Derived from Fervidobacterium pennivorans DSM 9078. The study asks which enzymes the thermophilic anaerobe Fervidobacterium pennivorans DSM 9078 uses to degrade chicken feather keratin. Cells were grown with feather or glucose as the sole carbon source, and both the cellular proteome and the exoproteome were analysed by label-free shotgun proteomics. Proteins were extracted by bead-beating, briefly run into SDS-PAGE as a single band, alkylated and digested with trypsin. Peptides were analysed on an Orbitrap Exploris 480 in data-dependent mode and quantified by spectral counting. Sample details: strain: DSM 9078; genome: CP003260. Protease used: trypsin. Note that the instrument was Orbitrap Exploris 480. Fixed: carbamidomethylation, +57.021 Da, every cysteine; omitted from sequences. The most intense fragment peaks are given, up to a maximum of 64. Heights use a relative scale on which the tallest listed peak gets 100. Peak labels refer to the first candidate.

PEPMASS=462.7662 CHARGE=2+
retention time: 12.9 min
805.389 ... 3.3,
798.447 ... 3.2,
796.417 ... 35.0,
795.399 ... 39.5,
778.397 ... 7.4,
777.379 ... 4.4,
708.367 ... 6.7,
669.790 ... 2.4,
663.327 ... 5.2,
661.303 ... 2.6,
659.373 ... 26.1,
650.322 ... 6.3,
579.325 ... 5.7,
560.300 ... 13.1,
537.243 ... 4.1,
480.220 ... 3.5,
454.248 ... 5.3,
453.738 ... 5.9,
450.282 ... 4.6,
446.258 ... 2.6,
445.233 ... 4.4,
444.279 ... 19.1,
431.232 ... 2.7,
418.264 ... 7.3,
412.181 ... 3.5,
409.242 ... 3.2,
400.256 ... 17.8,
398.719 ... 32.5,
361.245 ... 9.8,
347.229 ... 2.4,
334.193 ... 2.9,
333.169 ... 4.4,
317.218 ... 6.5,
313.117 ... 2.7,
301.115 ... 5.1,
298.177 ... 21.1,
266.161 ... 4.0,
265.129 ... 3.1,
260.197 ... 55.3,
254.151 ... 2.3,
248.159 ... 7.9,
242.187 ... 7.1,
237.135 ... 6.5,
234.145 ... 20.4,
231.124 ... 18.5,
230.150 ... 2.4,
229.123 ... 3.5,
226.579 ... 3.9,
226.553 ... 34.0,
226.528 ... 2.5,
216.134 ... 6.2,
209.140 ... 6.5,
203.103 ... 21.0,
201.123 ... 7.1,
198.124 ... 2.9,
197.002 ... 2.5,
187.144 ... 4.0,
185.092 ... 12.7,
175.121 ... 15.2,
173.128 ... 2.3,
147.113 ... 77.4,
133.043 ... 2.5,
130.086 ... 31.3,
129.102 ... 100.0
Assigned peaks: 129.10 -> y1-18, 147.11 -> y1, 260.20 -> y2, 398.72 -> y7^2+, 130.09 -> y1-17, 659.37 -> y6, 560.30 -> y5, 242.19 -> y2-18, 317.22 -> y3, 454.25 -> p-17^2+, 301.12 -> int. NEG, 333.17 -> b6^2+, 266.16 -> b2, 480.22 -> int. HVNE, 446.26 -> y4
Potential peptides:
- KHVNEGLK - almost certain
Chemical formula: C40H69N13O12
Monoisotopic mass: 923.5189 Da
Intensity explained: 47%
Cleavages seen: 7 of 7
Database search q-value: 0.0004
From protein: Probable tRNA sulfurtransferase (thiI, H9UAT2)
Neutral mass: 923.518 Da